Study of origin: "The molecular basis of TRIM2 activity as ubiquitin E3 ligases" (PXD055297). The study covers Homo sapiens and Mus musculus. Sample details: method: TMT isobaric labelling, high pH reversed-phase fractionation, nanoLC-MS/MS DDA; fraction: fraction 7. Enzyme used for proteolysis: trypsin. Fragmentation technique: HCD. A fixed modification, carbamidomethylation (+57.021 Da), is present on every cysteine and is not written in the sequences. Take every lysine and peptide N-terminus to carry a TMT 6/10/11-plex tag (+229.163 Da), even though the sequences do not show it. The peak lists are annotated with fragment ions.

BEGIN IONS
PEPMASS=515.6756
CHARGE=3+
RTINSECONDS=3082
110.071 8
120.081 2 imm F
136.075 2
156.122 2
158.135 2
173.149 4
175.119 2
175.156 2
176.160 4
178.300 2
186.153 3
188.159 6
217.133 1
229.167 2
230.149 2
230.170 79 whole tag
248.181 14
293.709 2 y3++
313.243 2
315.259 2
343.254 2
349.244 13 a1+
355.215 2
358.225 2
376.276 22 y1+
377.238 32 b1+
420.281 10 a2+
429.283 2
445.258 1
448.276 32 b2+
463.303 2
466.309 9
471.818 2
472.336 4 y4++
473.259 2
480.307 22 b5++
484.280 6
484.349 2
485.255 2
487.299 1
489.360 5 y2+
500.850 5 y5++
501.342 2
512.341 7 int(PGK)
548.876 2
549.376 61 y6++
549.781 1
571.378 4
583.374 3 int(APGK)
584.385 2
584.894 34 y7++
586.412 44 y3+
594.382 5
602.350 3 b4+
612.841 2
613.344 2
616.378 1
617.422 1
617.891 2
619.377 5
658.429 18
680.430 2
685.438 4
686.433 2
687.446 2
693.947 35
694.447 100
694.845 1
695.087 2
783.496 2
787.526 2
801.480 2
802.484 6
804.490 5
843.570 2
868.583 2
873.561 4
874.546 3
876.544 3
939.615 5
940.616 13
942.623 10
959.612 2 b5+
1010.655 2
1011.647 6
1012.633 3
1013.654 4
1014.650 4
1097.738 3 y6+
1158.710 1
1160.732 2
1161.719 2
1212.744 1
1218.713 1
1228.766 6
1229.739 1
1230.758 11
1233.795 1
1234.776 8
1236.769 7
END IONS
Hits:
  FAPGKPLK | high
Modifications: only the fixed ones
Chemical formula: C66[13C]12H128N13[15N]3O15
Matched intensity: 48%
Organism: Mus musculus
Cleavage: one end was not made by the enzyme